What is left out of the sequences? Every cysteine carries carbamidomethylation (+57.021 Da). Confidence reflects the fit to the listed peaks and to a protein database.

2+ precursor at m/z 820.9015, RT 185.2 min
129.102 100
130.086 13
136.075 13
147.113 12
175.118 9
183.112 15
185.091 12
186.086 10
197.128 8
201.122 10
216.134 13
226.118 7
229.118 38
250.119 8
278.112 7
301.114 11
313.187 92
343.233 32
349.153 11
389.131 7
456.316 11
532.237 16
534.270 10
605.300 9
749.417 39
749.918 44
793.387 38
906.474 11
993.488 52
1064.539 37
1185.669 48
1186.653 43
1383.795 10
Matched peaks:
- 147.113: y1 +K
- 534.270: y4 +CLN
- 605.300: y5 +A
- 793.387: y7 +ST
- 906.474: y8 +L
- 1064.539: y10 +AS
- 229.118: b2 +LD
- 129.102: y1-H2O
- 130.086: y1-NH3
- 201.122: a2
- 301.114: internal DAN
- 349.153: internal ANY
- 136.075: Y immonium
Call: LDANYASLSTACLNK
Estimated probability: 0.99
Mods: only the fixed ones; Explained intensity: 39%; Backbone bonds with an ion: 7 of 14; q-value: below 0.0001; From protein: Acetyl-CoA carboxylase (TRIADDRAFT_22916, B3RSH2); Neutral mass: 1639.788 Da

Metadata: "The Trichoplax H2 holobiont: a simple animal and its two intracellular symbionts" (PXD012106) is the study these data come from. The sample is from Trichoplax sp. H2. Recorded for this sample: material: whole animals. Protease for the digest: trypsin. Mass spectrometer Q Exactive, fragmentation HCD.